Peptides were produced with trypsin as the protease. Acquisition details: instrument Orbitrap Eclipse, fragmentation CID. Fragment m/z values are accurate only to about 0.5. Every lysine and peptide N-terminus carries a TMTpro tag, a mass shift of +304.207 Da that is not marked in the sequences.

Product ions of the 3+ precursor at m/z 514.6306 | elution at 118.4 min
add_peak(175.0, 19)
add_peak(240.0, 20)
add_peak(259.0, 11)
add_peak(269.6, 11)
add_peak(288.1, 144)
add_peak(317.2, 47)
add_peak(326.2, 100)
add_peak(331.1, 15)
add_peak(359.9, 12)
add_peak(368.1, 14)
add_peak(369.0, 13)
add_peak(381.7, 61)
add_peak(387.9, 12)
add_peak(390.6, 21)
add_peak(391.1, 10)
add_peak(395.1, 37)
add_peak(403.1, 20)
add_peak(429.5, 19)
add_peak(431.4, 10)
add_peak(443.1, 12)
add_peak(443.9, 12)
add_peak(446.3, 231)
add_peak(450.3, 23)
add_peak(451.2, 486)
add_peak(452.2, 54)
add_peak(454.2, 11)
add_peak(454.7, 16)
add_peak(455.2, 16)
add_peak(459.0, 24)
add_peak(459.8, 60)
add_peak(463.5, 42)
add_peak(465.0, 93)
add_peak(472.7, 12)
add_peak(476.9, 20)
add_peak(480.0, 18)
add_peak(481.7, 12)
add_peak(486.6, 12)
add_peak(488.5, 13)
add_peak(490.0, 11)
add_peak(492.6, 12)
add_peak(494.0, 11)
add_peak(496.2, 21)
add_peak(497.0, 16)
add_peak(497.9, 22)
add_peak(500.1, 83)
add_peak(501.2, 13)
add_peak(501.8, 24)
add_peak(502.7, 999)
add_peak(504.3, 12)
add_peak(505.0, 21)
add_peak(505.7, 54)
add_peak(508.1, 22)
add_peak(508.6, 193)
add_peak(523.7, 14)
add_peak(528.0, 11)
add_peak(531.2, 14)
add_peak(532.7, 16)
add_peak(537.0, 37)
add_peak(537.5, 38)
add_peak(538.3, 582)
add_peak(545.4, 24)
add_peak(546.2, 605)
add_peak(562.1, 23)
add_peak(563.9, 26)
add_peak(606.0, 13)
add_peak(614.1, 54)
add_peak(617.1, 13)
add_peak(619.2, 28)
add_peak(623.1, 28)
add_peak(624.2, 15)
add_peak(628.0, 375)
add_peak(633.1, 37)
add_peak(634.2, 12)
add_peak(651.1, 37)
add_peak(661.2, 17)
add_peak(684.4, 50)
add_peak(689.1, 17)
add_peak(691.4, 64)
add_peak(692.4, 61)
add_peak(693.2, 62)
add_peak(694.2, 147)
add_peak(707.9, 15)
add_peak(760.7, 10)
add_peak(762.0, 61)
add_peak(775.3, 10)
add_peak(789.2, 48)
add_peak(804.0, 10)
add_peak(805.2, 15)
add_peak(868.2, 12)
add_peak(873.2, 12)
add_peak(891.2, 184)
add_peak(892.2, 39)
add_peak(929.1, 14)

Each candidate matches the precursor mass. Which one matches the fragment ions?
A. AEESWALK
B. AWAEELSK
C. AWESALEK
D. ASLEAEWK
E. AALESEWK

B, peptide AWAEELSK.

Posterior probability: 0.99
Peak assignments: 451.2: y1; 538.3: y2; 326.2: y3^2+; 390.6: y4^2+; 562.1: b2; 891.2: b5; 502.7: b6^2+; 546.2: b7^2+; 446.3: b5^2+ or y5-18^2+; 508.6: precursor-18^3+; 452.2: y1 13C; 892.2: b5 13C